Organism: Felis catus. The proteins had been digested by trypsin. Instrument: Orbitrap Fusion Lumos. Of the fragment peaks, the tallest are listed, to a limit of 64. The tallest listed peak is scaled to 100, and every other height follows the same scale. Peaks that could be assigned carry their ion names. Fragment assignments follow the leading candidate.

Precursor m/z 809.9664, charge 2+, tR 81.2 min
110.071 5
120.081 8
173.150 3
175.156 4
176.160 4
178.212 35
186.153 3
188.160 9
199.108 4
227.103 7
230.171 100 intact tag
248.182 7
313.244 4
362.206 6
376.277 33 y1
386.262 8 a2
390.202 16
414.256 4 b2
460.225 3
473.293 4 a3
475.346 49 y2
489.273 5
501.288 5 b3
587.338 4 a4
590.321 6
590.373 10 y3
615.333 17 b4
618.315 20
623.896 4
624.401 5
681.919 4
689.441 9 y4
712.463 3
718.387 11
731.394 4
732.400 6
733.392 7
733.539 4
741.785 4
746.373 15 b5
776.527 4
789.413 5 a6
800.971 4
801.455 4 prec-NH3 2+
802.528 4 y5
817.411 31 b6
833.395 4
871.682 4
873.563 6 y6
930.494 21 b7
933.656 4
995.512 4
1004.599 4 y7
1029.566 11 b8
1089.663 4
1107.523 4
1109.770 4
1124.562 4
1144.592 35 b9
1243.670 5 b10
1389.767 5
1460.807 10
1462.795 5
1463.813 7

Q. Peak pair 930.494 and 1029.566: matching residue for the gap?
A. Gap 99.072: valine (V), residue mass 99.068.

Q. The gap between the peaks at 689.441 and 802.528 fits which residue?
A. The gap amounts to 113.087; the matching residue is leucine or isoleucine (L/I) at residue mass 113.084.

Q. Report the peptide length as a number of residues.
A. Length: 11 residues.

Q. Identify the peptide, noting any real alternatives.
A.
- (tmt)-PSSNMAIVDVK(tmt) - 99%

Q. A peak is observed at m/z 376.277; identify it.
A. m/z 376.277 is identified as y1, representing the last residue (K), charge 1+.

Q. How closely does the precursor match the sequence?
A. m/z (calc) = 809.9656; error = +1.0 ppm.

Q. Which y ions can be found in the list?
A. y1, y2, y3, y4, y5, y6 and y7.